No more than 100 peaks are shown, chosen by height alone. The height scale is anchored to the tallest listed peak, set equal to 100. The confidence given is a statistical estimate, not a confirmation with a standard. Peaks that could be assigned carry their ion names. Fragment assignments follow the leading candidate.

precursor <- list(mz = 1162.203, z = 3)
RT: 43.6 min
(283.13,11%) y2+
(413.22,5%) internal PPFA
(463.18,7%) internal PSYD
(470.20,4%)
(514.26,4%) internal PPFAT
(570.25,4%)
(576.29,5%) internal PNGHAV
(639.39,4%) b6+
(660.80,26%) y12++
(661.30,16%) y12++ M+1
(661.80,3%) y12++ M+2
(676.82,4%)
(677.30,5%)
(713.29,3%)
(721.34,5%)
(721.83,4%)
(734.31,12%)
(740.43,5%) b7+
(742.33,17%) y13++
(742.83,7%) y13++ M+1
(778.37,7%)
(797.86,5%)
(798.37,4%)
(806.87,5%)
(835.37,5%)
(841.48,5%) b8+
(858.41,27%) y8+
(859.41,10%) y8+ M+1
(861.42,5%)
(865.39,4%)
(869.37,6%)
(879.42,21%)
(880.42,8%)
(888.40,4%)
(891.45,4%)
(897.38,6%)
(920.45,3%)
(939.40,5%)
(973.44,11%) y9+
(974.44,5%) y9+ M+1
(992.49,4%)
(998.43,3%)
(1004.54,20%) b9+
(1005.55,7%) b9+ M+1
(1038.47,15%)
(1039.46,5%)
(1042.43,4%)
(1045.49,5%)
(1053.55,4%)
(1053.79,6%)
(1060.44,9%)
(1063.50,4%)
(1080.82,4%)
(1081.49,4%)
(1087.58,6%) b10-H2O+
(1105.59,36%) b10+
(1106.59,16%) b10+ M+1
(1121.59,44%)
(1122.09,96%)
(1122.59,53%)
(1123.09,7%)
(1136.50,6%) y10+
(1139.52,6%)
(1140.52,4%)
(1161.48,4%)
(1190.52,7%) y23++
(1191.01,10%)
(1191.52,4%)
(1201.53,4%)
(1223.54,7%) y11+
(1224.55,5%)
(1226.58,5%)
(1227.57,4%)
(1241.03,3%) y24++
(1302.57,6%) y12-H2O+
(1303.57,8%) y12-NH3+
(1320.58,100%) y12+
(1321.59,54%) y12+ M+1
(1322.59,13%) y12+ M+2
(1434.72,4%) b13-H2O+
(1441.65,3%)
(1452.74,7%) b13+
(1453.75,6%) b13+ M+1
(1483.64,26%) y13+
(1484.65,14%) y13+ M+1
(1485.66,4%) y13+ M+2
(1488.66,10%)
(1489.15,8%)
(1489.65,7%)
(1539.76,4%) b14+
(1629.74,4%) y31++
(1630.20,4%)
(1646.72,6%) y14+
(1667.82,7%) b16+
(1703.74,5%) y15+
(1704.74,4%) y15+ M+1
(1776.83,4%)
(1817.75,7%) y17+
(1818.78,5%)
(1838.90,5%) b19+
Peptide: LLPPFATTYTPSYSGAGGGYYPSYDPNGHAVTY, 99%
Chemical formula: C163H222N36O50 | Theoretical neutral mass: 3483.5936 Da | Explained intensity: 53% | Cleavages seen: 18 of 32 | Source protein: cytochrome-c oxidase (ctaC2, A0A0D8FR91) | Species: Ferrimicrobium acidiphilum

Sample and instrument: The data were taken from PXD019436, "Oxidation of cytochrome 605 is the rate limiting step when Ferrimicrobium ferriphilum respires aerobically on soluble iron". Organism: Ferrimicrobium acidiphilum DSM 19497. Peptides were produced with trypsin as the protease. Fragmentation was carried out by HCD, with Orbitrap Fusion as the instrument.